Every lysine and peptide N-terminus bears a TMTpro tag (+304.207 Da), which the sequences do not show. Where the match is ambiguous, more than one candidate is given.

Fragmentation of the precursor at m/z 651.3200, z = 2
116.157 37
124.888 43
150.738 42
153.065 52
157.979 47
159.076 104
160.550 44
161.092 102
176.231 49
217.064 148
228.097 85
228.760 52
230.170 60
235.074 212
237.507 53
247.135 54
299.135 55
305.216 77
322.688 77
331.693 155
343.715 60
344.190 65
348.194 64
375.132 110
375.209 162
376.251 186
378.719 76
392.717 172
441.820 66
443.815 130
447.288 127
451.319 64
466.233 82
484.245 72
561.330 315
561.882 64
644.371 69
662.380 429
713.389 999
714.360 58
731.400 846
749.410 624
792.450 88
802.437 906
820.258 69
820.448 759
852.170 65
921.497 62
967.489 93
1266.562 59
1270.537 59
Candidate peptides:
- AANTSAM[+15.9949]SSAA, probability 0.99
Modifications: oxidation on M7 | Monoisotopic mass: 1300.6254 Da | Matched intensity: 59% | Bond coverage: 8 of 10 | Protein match: E3 ubiquitin-protein ligase RNF123 (Rnf123, Q5XPI3) | Location: 1304-1314 | Organism: Mus musculus | Measured neutral mass: 1300.625 Da
Labelled peaks: y2 161.09; b1 376.25; b2 447.29; b3 561.33; b4 662.38; b5 749.41; b6 820.45; b7 967.49; b4-H2O 644.37; b5-H2O 731.40; b6-H2O 802.44; a6 792.45; int. SA 159.08; int. M[+15.9949]S-H2O 217.06; int. M[+15.9949]S 235.07; tag ion 305.22

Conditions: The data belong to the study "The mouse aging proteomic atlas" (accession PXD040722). The biological material was derived from Mus musculus. Tissue pulverised in liquid nitrogen; whole-tissue lysate in Laemmli buffer or low-soluble fraction after SDS/water washes; S-Trap trypsin digestion, TMT16plex labelling, high-pH RP fractionation; nano-LC C18 on Orbitrap Fusion Lumos, positive DDA. Recorded for this sample: strain: C57BL/6J; genotype: wild type; mixed in run: ages 6, 15, 24 and 30 months. The protein sample was treated with trypsin for digestion. The data come from Orbitrap Fusion Lumos.